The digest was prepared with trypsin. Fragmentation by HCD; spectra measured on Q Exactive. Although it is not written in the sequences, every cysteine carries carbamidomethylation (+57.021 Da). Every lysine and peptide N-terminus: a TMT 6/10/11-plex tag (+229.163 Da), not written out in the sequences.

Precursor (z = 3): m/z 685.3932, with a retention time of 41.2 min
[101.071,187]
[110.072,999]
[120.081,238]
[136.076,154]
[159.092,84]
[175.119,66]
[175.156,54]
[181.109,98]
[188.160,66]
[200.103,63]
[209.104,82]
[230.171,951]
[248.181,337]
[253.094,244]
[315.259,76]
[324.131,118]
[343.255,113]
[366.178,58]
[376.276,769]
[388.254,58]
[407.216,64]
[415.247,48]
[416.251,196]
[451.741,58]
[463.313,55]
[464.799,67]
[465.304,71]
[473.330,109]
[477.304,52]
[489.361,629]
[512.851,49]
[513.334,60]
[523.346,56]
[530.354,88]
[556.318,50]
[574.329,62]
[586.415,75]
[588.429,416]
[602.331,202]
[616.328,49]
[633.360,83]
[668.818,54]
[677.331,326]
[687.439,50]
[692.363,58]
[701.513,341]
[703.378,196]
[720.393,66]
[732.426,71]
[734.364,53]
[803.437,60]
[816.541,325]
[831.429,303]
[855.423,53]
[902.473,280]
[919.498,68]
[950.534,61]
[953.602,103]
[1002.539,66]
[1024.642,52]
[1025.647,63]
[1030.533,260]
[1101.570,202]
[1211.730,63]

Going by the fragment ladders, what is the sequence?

With m/z 685.3932 and charge 3+, the precursor has a neutral mass of 2053.158 Da.

Here is the y series, read from the C-terminus and starting from water plus a proton (19.018):
y1 376.276: +357.258 = K(+229.16)
y2 489.361: +113.085 = L/I
y3 588.429: +99.068 = V
y4 701.513: +113.084 = L/I
y5 816.541: +115.028 = D
y6 953.602: +137.061 = H
y7 1024.642: +71.040 = A
Gap from the last y ion to MH+: 1029.52 = residues not identified by this step

For the b series, read from the N-terminus and start from a proton (1.007):
b1 416.251: +415.244 = W with the terminal +229.16
b2 602.331: +186.080 = W
b3 703.378: +101.047 = T
b4 831.429: +128.051 = Q
b5 902.473: +71.044 = A
b6 1030.533: +128.060 = Q
b7 1101.570: +71.037 = A

Peptide match WWTQAQAHDLVIK; calc. mass 2053.151 Da. The steps do not tell L from I, so the letters chosen there are not shown by the ladders.

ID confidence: firm, 99%
Fragment matches: Q immonium 101.071, H immonium 110.072, W immonium 159.092, AH-CO internal 181.109, QA internal 200.103, AH internal 209.104, tag ion 230.171, HD internal 253.094, AHD internal 324.131, HDL internal 366.178, y(1) 376.276, a(1) 388.254, b(1) 416.251, y(6)++ 477.304, y(2) 489.361, y(3) 588.429, b(2) 602.331, b(9)-NH3++ 668.818, b(9)++ 677.331, y(4) 701.513, b(3) 703.378, a(4) 803.437, y(5) 816.541, b(4) 831.429, b(5) 902.473, y(6) 953.602, a(6) 1002.539, y(7) 1024.642, y(7) iso1 1025.647, b(6) 1030.533, b(7) 1101.570